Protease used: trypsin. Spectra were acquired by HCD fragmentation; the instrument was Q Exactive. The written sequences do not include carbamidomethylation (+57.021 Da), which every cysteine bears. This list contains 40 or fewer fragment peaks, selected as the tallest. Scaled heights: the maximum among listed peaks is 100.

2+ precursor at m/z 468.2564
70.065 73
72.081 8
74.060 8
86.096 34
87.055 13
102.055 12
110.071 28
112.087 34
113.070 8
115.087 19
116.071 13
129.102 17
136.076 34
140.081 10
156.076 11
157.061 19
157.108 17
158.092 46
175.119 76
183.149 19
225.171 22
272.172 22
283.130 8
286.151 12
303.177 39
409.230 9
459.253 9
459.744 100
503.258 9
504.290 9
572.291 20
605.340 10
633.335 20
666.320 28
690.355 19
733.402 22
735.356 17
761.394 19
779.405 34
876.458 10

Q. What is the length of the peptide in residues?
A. Peptide length = 8 residues.

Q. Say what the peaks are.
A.
y1 +R	175.12
y3 +GA	303.18
y5 +AE	503.26
y6 +Y	666.32
y7 +L	779.41
b4	504.29
b5 +E	633.34
b6 +G	690.36
b7 +A	761.39
y1-18	157.11
y1-17	158.09
y3-17	286.15
a5	605.34
a7	733.40
prec-18^2+	459.25
prec-17^2+	459.74
imm. L/I	86.10
imm. E	102.06
imm. R-17	112.09
imm. Y	136.08

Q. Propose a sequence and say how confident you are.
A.
* RLYAEGAR - almost certain, 99%

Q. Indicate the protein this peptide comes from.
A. GDSL esterase/lipase At3g05180 (At3g05180, Q9MAA1, Arabidopsis thaliana), residues 209 to 216; number of other genes with the same peptide: 4.

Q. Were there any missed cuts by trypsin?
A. 1, located after R1.

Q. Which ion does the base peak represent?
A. The annotation at m/z 459.744 is prec-17^2+, which stands for the whole peptide after loss of ammonia.